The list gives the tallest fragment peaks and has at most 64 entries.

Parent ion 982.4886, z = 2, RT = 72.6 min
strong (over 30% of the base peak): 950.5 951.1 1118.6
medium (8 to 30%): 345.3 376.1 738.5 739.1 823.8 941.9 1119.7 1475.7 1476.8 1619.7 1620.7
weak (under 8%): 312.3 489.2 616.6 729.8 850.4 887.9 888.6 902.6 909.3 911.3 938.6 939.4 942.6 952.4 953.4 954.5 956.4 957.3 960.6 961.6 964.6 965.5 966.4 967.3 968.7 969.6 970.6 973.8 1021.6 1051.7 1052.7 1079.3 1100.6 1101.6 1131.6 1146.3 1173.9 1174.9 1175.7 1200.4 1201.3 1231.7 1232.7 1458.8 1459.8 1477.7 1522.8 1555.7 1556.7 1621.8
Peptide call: [Acetyl]-M[Oxidation]EGLPFLPGNSFRDPTK
Assignment confidence: near certain, 99%
PTMs: acetylation on the N-terminus and oxidation on M1
Formula: C88H134N22O27S
Calculated mass: 1962.9509 Da
Precursor mass error: +6.0 ppm
Matched intensity: 40%
Cleavages seen: 9 of 16
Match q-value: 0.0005
From protein: EF-hand domain-containing protein 1 (CGI_10004771, K1Q894)
Taxon: Magallana gigas
Peaks accounted for: [(1118.6, "y10"), (1619.7, "b14"), (738.5, "y13++"), (1119.7, "y10 isotope"), (1475.7, "y13"), (823.8, "y15++"), (1620.7, "b14 isotope"), (1476.8, "y13 isotope"), (345.3, "y3"), (376.1, "b3"), (1231.7, "y11"), (489.2, "b4"), (964.6, "y8"), (1101.6, "y10-NH3"), (1100.6, "y10-H2O"), (1232.7, "y11 isotope"), (1458.8, "y13-NH3"), (965.5, "y8 isotope"), (887.9, "y16++"), (1021.6, "y9"), (1459.8, "y13-NH3 isotope")]

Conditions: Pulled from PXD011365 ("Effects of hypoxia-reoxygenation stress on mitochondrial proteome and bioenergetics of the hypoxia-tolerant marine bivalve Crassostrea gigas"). The sample material stems from Magallana gigas. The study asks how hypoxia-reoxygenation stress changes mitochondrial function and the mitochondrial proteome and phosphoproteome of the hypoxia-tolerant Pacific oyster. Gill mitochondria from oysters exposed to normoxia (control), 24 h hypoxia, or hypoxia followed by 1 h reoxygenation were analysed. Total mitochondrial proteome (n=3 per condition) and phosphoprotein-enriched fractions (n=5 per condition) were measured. The sample: material: gill mitochondria. Peptides were produced with trypsin as the protease. Fragmentation technique: CID. Fragments were measured at unit resolution, so match them within 0.5 m/z.